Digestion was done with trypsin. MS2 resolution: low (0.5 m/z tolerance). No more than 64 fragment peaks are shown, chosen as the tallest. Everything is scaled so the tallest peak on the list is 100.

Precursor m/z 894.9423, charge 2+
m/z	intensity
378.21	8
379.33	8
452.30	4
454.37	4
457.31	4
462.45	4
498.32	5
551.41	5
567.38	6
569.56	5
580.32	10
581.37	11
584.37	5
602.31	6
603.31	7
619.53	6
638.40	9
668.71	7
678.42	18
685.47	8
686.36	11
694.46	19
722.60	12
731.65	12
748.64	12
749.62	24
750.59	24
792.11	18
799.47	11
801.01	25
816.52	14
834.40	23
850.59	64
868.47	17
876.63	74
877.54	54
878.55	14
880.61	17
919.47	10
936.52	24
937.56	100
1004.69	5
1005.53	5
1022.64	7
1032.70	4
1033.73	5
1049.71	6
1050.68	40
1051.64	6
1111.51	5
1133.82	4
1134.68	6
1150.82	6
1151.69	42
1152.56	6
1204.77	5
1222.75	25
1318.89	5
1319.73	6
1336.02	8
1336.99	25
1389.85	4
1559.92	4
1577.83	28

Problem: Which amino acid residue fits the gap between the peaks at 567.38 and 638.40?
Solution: For a gap of 71.02, the match is alanine (A), with residue mass 71.04.

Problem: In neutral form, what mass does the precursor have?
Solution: 1787.870 Da, obtained as 2 × (m/z − 1.00728).

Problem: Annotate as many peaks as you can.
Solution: 678.42 y6+, 749.62 y7+ +A, 880.61 y8+ +M, 937.56 y9+ +G, 1050.68 y10+ +I, 1151.69 y11+ +T, 1222.75 y12+ +A, 750.59 y14++ +YN, 801.01 y15++ +T, 567.38 b5+, 638.40 b6+ +A, 1111.51 b11+, 1577.83 b15+, 919.47 y9-H2O+, 1032.70 y10-H2O+, 1033.73 y10-NH3+, 1133.82 y11-H2O+, 1134.68 y11-NH3+, 1204.77 y12-H2O+, 1318.89 y13-H2O+, 1319.73 y13-NH3+, 792.11 y15-H2O++, 1022.64 b10-H2O+, 1559.92 b15-H2O+, 1051.64 y10+ isotope, 1152.56 y11+ isotope

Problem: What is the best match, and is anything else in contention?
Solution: {"STTYNATIGMATNK[Label:13C(6)15N(2)]DGK[Label:13C(6)15N(2)]": "99%"}

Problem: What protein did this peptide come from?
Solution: Aspartate transaminase (NWMN_1871, A0A0H3K9C1), residues 45 to 61.

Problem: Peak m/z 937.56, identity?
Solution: m/z 937.56 = y9+; the last 9 residues (GMATNKDGK), charge 1+.

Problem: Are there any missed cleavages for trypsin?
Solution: The peptide contains none.